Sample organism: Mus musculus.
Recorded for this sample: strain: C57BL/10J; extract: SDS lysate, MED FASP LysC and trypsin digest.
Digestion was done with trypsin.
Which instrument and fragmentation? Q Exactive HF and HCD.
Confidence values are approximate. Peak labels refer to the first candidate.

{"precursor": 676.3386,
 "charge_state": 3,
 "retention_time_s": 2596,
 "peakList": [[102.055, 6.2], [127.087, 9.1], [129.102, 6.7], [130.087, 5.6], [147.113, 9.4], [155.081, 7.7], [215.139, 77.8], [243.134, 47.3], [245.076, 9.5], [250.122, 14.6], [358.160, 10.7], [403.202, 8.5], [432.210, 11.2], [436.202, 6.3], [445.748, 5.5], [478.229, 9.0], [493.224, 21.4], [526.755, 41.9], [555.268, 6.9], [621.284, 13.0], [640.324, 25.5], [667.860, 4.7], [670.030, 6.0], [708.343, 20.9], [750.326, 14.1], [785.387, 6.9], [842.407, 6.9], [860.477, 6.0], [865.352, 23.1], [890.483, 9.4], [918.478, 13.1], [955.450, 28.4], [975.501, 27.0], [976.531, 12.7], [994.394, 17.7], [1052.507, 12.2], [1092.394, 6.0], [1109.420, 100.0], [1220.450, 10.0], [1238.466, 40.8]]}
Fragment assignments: 147.113 y1 +K, 432.210 y4 +P(ox)GD, 785.387 y8, 842.407 y9 +G, 955.450 y10 +P(ox), 478.229 y10++, 1052.507 y11 +P, 526.755 y11++, 555.268 y12++ +G, 708.343 b8, 403.202 b9++ +P, 918.478 b10 +I, 975.501 b11 +G, 129.102 y1-H2O, 130.087 y1-NH3, 890.483 a10
Assignment: DGPRGPAGPIGPP(ox)GPAGQP(ox)GDK
Estimated confidence: tentative, 40%
Precursor neutral mass: 2025.994 Da